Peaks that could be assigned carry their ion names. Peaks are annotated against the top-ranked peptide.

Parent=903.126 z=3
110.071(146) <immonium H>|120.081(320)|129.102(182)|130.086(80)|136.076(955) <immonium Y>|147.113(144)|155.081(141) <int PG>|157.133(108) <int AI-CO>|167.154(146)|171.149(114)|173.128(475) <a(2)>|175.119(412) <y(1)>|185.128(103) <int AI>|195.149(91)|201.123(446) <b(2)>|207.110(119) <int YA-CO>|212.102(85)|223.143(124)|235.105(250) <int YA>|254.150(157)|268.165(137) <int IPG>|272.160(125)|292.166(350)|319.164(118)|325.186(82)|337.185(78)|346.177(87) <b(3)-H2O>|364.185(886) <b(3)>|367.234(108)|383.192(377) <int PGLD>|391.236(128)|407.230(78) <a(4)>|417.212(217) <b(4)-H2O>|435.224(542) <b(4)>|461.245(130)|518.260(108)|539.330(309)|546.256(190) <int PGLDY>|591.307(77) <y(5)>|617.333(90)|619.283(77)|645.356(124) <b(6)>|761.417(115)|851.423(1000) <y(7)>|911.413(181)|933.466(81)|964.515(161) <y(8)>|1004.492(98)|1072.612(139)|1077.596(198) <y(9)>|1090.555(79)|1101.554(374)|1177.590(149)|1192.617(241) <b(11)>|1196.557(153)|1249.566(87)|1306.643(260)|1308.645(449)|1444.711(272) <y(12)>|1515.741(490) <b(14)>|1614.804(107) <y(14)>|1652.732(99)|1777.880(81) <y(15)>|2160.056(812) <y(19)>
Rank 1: SLYAIPGLDYVAHDDIIPYTSVER
ID confidence: very strong, 99%
Explained intensity: 63% | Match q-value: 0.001 | Precursor neutral mass: 2706.356 Da

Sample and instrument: Species in the dataset: Spodoptera frugiperda and Trichoplusia ni. Sample details: strain: Sf21; material: cells; extract: tryptic peptides, high pH reversed-phase prefractionated; method: MaxQuant Andromeda peak list, HCD FTMS. Proteins were digested with trypsin. The peak lists were processed by MaxQuant, which moves fragments of known charge to their 1+ m/z.